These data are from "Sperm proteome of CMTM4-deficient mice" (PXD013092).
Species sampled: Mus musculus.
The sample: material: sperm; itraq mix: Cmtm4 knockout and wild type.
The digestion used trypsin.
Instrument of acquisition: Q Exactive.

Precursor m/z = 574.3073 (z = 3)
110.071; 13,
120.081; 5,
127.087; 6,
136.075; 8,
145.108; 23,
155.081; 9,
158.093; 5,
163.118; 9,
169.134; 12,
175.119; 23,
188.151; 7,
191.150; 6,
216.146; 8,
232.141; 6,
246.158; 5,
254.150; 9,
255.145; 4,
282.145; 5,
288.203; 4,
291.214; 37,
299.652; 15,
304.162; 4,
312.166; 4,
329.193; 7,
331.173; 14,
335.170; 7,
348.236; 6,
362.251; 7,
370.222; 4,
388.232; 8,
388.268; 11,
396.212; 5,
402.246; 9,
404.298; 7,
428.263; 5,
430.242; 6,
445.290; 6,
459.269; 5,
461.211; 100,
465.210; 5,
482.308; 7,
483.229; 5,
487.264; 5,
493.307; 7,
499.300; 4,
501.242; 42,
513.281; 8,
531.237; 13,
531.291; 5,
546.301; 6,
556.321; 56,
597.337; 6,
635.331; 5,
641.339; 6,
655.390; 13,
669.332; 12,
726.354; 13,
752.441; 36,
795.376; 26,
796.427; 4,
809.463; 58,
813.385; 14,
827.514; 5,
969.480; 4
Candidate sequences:
#1 [iTRAQ4plex]-GEP[Oxidation]GPAGSVGPVGAVGPR (confidence 0.75)
Annotated peaks: 127.087 (int. GP-28) | 145.108 (cleaved tag) | 155.081 (int. GP) | 158.093 (y1-17) | 175.119 (y1) | 254.150 (int. VGP) | 255.145 (y2-17) | 312.166 (y3-17) | 329.193 (y3) | 331.173 (b2) | 428.263 (y4) | 483.229 (b4-18) | 499.300 (y5) | 501.242 (b4) | 556.321 (y6) | 641.339 (a6) | 655.390 (y7) | 669.332 (b6) | 726.354 (b7) | 752.441 (y8) | 795.376 (b8-18) | 809.463 (y9) | 813.385 (b8) | 969.480 (b10)